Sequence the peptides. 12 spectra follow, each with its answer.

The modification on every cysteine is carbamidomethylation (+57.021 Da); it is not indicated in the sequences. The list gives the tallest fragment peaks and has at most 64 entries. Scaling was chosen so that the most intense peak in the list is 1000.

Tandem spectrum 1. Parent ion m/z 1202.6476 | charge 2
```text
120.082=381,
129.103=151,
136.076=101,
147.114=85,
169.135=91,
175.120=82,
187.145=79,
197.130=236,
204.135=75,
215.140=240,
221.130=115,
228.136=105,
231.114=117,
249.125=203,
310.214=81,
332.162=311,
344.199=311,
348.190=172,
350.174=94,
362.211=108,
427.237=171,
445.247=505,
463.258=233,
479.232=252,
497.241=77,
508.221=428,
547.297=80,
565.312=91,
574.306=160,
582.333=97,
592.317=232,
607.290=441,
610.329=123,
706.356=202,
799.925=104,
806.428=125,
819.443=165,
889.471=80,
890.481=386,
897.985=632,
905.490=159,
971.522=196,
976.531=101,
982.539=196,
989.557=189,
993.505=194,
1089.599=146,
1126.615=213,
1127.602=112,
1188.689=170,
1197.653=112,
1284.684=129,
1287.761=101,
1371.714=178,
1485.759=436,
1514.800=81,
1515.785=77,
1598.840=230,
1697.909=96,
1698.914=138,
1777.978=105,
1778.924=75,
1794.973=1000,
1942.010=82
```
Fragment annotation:
| m/z | ion |
|---|---|
| 120.082 | imm(F) |
| 129.103 | y1-H2O |
| 147.114 | y1 |
| 187.145 | a2 |
| 197.130 | b2-H2O |
| 204.135 | y2 |
| 215.140 | b2 |
| 221.130 | TF-CO internal |
| 228.136 | IN internal |
| 231.114 | TF-H2O internal |
| 249.125 | TF internal |
| 310.214 | PVI internal |
| 332.162 | TFT-H2O internal |
| 344.199 | b3-H2O |
| 348.190 | y4 |
| 350.174 | TFT internal |
| 362.211 | b3 |
| 445.247 | b4-H2O |
| 463.258 | b4 |
| 497.241 | TFTF internal |
| 508.221 | y5 |
| 582.333 | a5 |
| 592.317 | b5-H2O |
| 607.290 | y6 |
| 610.329 | b5 |
| 706.356 | y7 |
| 799.925 | y16^2+ |
| 819.443 | y8 |
| 889.471 | y18-NH3^2+ |
| 890.481 | y9 |
| 897.985 | y18^2+ |
| 971.522 | y19^2+ |
| 989.557 | y10 |
| 1126.615 | y11 |
| 1197.653 | y12 |
| 1284.684 | y13 |
| 1371.714 | y14 |
| 1485.759 | y15 |
| 1514.800 | b14 |
| 1598.840 | y16 |
| 1697.909 | y17 |
| 1698.914 | b16 |
| 1794.973 | y18 |
Assignment: ITFTFPVINSSAHVALVVCGSGK, 99%

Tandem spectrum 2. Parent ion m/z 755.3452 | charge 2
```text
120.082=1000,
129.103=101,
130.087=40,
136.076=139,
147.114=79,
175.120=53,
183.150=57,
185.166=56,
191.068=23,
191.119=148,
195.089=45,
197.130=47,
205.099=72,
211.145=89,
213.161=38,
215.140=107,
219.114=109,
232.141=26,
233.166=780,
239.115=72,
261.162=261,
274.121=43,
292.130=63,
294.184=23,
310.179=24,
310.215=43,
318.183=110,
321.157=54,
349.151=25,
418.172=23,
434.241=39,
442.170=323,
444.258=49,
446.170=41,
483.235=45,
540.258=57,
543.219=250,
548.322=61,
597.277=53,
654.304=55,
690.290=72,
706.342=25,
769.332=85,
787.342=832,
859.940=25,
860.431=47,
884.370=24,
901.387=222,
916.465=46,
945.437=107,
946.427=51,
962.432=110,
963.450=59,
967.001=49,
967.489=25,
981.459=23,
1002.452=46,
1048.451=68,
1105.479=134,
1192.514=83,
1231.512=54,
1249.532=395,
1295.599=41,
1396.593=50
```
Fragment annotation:
| m/z | ion |
|---|---|
| 120.082 | imm(F) |
| 191.068 | y2 |
| 195.089 | HG internal |
| 205.099 | FG internal |
| 233.166 | a2 |
| 239.115 | TH internal |
| 261.162 | b2 |
| 274.121 | FGS-H2O internal |
| 292.130 | FGS internal |
| 318.183 | b3 |
| 349.151 | FGSG internal |
| 442.170 | y5 |
| 483.235 | PFTH internal |
| 540.258 | PFTHG internal |
| 543.219 | y6 |
| 690.290 | y7 |
| 769.332 | y8-H2O |
| 787.342 | y8 |
| 901.387 | y9 |
| 1048.451 | y10 |
| 1105.479 | y11 |
| 1192.514 | y12 |
| 1231.512 | y13-H2O |
| 1249.532 | y13 |
| 1396.593 | y14 |
Assignment: LFGSGFNPFTHGGGD, 99%

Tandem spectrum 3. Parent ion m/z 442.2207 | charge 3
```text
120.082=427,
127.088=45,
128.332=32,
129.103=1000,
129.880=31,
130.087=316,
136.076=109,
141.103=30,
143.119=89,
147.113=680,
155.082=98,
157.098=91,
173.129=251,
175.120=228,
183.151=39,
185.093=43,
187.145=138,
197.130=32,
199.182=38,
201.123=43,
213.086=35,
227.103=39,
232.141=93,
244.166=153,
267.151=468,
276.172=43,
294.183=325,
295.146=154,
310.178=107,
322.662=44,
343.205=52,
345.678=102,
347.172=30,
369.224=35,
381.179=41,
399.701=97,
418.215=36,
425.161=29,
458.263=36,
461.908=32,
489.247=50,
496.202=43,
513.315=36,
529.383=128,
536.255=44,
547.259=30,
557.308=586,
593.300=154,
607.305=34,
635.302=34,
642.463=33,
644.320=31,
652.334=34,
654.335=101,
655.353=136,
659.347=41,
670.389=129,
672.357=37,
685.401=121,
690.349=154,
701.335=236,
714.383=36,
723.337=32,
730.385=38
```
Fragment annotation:
| m/z | ion |
|---|---|
| 129.103 | y1-H2O |
| 130.087 | y1-NH3 |
| 136.076 | imm(Y) |
| 147.113 | y1 |
| 310.178 | y2 |
| 345.678 | y6^2+ |
| 381.179 | PGPE internal |
| 593.300 | y5 |
| 635.302 | b5 |
| 690.349 | y6 |
Assignment: KYDEVPGPEYK, 90%

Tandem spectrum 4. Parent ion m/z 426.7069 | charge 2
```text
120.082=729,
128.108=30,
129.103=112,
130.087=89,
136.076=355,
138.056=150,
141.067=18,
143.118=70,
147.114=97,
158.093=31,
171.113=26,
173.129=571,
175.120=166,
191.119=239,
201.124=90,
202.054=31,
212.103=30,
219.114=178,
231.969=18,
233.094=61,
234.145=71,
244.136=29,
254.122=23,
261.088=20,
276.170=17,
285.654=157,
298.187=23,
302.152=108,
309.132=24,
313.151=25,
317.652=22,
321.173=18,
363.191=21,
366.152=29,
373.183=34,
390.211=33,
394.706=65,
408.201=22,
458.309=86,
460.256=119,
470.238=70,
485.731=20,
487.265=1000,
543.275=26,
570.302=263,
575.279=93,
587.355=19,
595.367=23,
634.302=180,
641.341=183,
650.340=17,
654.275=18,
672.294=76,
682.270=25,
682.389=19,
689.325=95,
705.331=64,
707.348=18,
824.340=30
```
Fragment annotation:
| m/z | ion |
|---|---|
| 120.082 | imm(F) |
| 158.093 | y1-NH3 |
| 175.120 | y1 |
| 191.119 | a2 |
| 212.103 | PN internal |
| 219.114 | b2 |
| 244.136 | y4^2+ |
| 276.170 | y2 |
| 285.654 | y5-CH4SO^2+ |
| 302.152 | b3-CH4SO |
| 313.151 | PNT internal |
| 317.652 | y5^2+ |
| 366.152 | b3 |
| 373.183 | y3-NH3 |
| 390.211 | y3 |
| 394.706 | precursor-CH4SO^2+ |
| 470.238 | y4-NH3 |
| 487.265 | y4 |
| 570.302 | y5-CH4SO |
| 634.302 | y5 |
| 641.341 | y6-CH4SO |
| 705.331 | y6 |
Assignment: FAM[Oxidation]PNTR, 99%

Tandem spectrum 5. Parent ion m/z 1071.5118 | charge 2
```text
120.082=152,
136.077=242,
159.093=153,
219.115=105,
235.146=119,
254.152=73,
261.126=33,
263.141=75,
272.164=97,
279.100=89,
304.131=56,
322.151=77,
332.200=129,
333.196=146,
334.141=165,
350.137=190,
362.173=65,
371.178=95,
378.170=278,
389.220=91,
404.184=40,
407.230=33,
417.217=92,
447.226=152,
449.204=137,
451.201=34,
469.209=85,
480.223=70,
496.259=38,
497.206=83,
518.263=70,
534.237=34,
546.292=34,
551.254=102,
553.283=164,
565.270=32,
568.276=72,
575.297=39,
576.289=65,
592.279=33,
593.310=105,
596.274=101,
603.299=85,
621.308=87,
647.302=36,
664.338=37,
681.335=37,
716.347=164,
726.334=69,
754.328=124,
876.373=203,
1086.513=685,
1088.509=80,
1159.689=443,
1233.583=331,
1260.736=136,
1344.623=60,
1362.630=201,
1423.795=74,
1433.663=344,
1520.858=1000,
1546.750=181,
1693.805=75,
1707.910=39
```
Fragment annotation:
| m/z | ion |
|---|---|
| 120.082 | imm(F) |
| 136.077 | imm(Y) |
| 159.093 | imm(W) |
| 219.115 | AF internal |
| 235.146 | a2 |
| 263.141 | b2 |
| 279.100 | YD internal |
| 332.200 | AFL internal |
| 333.196 | y2 |
| 334.141 | DAF internal |
| 350.137 | YDA internal |
| 371.178 | PLC internal |
| 378.170 | b3 |
| 447.226 | DAFL internal |
| 449.204 | b4 |
| 496.259 | y3 |
| 497.206 | YDAF internal |
| 553.283 | y4 |
| 568.276 | a5 |
| 596.274 | b5 |
| 716.347 | y5 |
| 754.328 | PLCYGY internal |
| 876.373 | y6 |
| 1086.513 | y8 |
| 1233.583 | y9 |
| 1344.623 | y10-H2O |
| 1362.630 | y10 |
| 1433.663 | y11 |
| 1546.750 | y12 |
| 1693.805 | y13 |
Assignment: VYDAFLAEFPLCYGYWK, 99%

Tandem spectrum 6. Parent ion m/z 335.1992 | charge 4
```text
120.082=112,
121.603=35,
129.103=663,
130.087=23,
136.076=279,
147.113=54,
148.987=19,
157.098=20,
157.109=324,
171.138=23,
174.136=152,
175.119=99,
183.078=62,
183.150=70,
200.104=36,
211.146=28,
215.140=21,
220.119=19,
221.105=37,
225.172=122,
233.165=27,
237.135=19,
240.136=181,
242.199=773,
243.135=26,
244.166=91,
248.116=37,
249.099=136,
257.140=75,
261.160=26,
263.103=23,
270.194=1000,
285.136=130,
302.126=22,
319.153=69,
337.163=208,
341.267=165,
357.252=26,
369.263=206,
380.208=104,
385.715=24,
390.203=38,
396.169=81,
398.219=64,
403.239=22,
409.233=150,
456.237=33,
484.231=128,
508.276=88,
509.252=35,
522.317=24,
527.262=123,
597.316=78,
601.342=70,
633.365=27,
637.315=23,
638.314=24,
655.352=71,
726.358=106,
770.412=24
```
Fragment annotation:
| m/z | ion |
|---|---|
| 120.082 | imm(F) |
| 242.199 | a2 |
| 243.135 | y8^4+ |
| 244.166 | y2 |
| 270.194 | b2 |
| 337.163 | AQH internal |
| 341.267 | a3 |
| 369.263 | b3 |
| 385.715 | y6^2+ |
| 390.203 | FLE internal |
| 398.219 | HFL internal |
| 484.231 | AQHF internal |
| 527.262 | HFLE internal |
| 633.365 | y5 |
Assignment: RIVAQHFLEKP, 95%

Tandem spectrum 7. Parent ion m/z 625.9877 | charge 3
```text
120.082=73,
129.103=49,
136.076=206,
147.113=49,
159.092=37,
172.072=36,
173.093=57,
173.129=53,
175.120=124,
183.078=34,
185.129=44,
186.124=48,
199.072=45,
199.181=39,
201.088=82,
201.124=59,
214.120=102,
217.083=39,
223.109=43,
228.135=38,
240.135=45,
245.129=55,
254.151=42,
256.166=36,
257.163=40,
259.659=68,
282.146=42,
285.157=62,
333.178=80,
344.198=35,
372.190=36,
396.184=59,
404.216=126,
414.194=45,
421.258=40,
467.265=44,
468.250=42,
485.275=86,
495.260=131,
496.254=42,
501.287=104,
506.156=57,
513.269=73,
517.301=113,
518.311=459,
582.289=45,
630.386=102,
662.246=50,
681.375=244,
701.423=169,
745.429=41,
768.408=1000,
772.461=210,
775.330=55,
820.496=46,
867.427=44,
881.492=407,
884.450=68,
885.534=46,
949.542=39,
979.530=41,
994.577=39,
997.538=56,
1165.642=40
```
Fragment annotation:
| m/z | ion |
|---|---|
| 129.103 | y1-H2O |
| 147.113 | y1 |
| 333.178 | y3 |
| 404.216 | y4 |
| 506.156 | b4 |
| 517.301 | y5 |
| 630.386 | y6 |
| 662.246 | b6 |
| 701.423 | y7 |
| 772.461 | y8 |
| 775.330 | b7 |
| 885.534 | y9 |
Assignment: NDEM[Oxidation]VGISELAALIAGEK, 99%

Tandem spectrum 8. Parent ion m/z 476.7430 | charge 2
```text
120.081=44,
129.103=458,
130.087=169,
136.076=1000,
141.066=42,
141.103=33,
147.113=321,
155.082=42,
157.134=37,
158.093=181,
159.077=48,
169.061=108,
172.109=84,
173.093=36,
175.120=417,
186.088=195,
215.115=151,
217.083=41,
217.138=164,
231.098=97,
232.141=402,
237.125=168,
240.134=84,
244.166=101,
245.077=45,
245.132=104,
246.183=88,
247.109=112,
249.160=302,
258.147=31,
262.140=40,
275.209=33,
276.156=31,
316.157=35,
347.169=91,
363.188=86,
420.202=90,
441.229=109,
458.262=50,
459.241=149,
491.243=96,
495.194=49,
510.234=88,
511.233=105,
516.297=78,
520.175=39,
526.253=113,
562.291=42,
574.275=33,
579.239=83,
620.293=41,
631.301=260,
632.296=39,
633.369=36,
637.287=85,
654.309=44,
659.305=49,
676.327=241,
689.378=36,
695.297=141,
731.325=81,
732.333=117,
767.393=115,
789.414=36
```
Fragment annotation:
| m/z | ion |
|---|---|
| 129.103 | y1-H2O |
| 130.087 | y1-NH3 |
| 136.076 | imm(Y) |
| 147.113 | y1 |
| 158.093 | a2 |
| 169.061 | b2-NH3 |
| 186.088 | b2 |
| 258.147 | y2-H2O |
| 276.156 | y2 |
| 363.188 | y3 |
| 526.253 | y4 |
| 637.287 | y5-NH3 |
| 654.309 | y5 |
| 767.393 | y6 |
Assignment: GQIQYSEK, 99%

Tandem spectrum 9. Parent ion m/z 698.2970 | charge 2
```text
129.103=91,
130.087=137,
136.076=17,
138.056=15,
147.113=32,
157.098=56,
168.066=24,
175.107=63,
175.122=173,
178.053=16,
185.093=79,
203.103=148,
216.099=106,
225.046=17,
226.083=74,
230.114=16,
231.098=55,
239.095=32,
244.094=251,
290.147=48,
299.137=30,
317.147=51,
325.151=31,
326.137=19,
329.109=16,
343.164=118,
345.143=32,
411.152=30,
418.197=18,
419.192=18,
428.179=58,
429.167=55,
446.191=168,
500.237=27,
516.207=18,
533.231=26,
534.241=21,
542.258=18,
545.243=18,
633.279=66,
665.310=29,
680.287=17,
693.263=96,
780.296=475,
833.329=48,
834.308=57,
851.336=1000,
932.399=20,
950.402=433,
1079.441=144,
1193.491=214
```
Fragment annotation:
| m/z | ion |
|---|---|
| 175.107 | a2 |
| 175.122 | y1 |
| 185.093 | b2-H2O |
| 203.103 | b2 |
| 216.099 | TN internal |
| 226.083 | NE-H2O internal |
| 244.094 | NE internal |
| 290.147 | y2 |
| 299.137 | b3-H2O |
| 317.147 | b3 |
| 325.151 | NEV-H2O internal |
| 343.164 | NEV internal |
| 345.143 | TNE internal |
| 418.197 | a4 |
| 419.192 | y3 |
| 428.179 | b4-H2O |
| 429.167 | b4-NH3 |
| 446.191 | b4 |
| 516.207 | y4-NH3 |
| 533.231 | y4 |
| 693.263 | y5 |
| 780.296 | y6 |
| 833.329 | y7-H2O |
| 834.308 | y7-NH3 |
| 851.336 | y7 |
| 932.399 | y8-H2O |
| 950.402 | y8 |
| 1079.441 | y9 |
| 1193.491 | y10 |
Assignment: TTNEVASCNEDR, 99%

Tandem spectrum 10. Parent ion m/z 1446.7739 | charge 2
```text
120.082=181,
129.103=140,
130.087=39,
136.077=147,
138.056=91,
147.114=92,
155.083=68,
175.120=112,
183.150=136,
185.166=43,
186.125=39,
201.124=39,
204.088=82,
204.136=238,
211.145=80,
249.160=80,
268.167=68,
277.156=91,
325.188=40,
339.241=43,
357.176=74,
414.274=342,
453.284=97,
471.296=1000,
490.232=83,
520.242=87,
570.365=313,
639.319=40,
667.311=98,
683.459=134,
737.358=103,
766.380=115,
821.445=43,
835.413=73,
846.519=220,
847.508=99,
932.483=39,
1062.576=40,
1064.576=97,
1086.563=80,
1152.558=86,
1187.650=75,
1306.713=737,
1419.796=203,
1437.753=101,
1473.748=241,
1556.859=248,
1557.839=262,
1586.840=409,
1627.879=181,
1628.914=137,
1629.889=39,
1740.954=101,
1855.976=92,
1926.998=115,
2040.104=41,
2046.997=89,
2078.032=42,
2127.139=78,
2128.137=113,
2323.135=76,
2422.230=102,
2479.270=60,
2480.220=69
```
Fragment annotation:
| m/z | ion |
|---|---|
| 120.082 | imm(F) |
| 129.103 | y1-H2O |
| 130.087 | y1-NH3 |
| 136.077 | imm(Y) |
| 147.114 | y1 |
| 155.083 | GP internal |
| 183.150 | LP-CO internal |
| 186.125 | y2-H2O |
| 201.124 | SL internal |
| 204.136 | y2 |
| 211.145 | LP internal |
| 249.160 | a2 |
| 268.167 | GPI internal |
| 277.156 | b2 |
| 325.188 | GPIG internal |
| 357.176 | LAGD internal |
| 414.274 | y4 |
| 471.296 | y5 |
| 520.242 | b5 |
| 570.365 | y6 |
| 639.319 | a6 |
| 667.311 | b6 |
| 737.358 | b14^2+ |
| 766.380 | b7 |
| 835.413 | b8-H2O |
| 846.519 | y8 |
| 1062.576 | y10 |
| 1152.558 | b11 |
| 1306.713 | y12 |
| 1419.796 | y13 |
| 1437.753 | precursor-H2O^2+ |
| 1473.748 | b14 |
| 1556.859 | y14 |
| 1586.840 | b15 |
| 1627.879 | y15 |
| 1740.954 | y16 |
| 1855.976 | y17 |
| 1926.998 | y18 |
| 2040.104 | y19 |
| 2046.997 | b19 |
| 2127.139 | y20 |
| 2128.137 | y20 13C |
| 2323.135 | b21 |
| 2422.230 | b22 |
| 2479.270 | b23 |
Assignment: YLAGDFVSLADLAHLPFTDYLVGPIGK, 99%

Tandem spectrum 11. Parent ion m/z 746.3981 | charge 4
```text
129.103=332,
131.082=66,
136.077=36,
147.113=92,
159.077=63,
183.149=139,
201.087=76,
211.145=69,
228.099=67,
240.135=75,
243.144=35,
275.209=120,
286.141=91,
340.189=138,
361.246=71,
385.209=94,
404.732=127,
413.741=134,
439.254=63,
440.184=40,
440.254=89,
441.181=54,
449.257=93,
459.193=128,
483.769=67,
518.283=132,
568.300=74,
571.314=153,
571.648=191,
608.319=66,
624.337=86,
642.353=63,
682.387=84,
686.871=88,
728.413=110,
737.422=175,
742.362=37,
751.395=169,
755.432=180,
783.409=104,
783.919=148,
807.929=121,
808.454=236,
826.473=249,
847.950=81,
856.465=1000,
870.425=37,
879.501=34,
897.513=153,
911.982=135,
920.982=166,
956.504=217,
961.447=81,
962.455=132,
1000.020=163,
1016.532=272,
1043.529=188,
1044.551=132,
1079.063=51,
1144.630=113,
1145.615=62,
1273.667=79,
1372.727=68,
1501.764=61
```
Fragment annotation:
| m/z | ion |
|---|---|
| 129.103 | y1-H2O |
| 131.082 | AS-CO internal |
| 147.113 | y1 |
| 159.077 | AS internal |
| 183.149 | PI-CO internal |
| 201.087 | AE internal |
| 211.145 | PI internal |
| 275.209 | y2 |
| 340.189 | EPI internal |
| 404.732 | b8-H2O^2+ |
| 413.741 | b8^2+ |
| 439.254 | PIEV internal |
| 440.254 | b9-H2O^2+ |
| 449.257 | b9^2+ |
| 483.769 | b10-H2O^2+ |
| 568.300 | PIEVE internal |
| 571.314 | y14^3+ |
| 571.648 | y14^3+ 13C |
| 624.337 | b6-H2O |
| 642.353 | b6 |
| 686.871 | y11^2+ |
| 737.422 | b7-H2O |
| 751.395 | y12^2+ |
| 755.432 | b7 |
| 807.929 | y13^2+ |
| 808.454 | b8-H2O |
| 826.473 | b8 |
| 847.950 | y14-NH3^2+ |
| 856.465 | y14^2+ |
| 879.501 | b9-H2O |
| 897.513 | b9 |
| 911.982 | y15-H2O^2+ |
| 920.982 | y15^2+ |
| 956.504 | y16^2+ |
| 1000.020 | y17^2+ |
| 1016.532 | y8 |
| 1043.529 | y18^2+ |
| 1079.063 | y19^2+ |
| 1144.630 | y9 |
| 1273.667 | y10 |
| 1372.727 | y11 |
| 1501.764 | y12 |
Assignment: ESVKPTIAASSAEPIEVEKPKEEEEKK, 99%

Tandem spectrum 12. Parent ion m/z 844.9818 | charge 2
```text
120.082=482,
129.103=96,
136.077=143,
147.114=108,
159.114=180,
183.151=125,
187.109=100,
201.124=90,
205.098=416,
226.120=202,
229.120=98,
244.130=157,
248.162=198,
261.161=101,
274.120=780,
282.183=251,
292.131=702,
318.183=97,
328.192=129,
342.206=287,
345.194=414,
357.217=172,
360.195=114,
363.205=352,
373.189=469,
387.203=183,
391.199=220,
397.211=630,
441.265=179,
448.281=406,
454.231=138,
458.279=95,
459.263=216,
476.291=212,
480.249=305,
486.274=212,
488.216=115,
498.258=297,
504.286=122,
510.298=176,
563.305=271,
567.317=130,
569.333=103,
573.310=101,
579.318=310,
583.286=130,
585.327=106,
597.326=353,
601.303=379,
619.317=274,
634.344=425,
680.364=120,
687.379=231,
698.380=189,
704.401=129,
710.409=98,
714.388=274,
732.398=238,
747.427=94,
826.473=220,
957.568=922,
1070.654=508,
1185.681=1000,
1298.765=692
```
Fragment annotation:
| m/z | ion |
|---|---|
| 120.082 | imm(F) |
| 129.103 | y1-H2O |
| 147.114 | y1 |
| 159.114 | SV-CO internal |
| 187.109 | SV internal |
| 201.124 | TV internal |
| 205.098 | b2 |
| 226.120 | GSV-H2O internal |
| 229.120 | LD internal |
| 244.130 | GSV internal |
| 248.162 | y2 |
| 274.120 | b3-H2O |
| 282.183 | PIA internal |
| 292.131 | b3 |
| 342.206 | LDL internal |
| 357.217 | GSVL internal |
| 363.205 | a4 |
| 373.189 | b4-H2O |
| 391.199 | b4 |
| 397.211 | PIAD internal |
| 448.281 | y4 |
| 476.291 | a5 |
| 486.274 | b5-H2O |
| 498.258 | PIADT internal |
| 504.286 | b5 |
| 563.305 | y5 |
| 597.326 | PIADTV internal |
| 601.303 | b6-H2O |
| 619.317 | b6 |
| 634.344 | y6 |
| 704.401 | a7 |
| 714.388 | b7-H2O |
| 732.398 | b7 |
| 747.427 | y7 |
| 826.473 | y8-H2O |
| 957.568 | y9 |
| 1070.654 | y10 |
| 1185.681 | y11 |
| 1298.765 | y12 |
Assignment: FGSVLDLIPIADTVTK, 99%

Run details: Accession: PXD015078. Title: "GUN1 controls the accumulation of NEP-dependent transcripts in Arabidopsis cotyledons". Sample origin: Arabidopsis thaliana. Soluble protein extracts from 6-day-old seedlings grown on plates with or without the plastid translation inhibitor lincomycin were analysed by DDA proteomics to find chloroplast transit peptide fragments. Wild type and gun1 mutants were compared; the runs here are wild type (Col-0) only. Protease for the digest: trypsin. Instrument used: Q Exactive.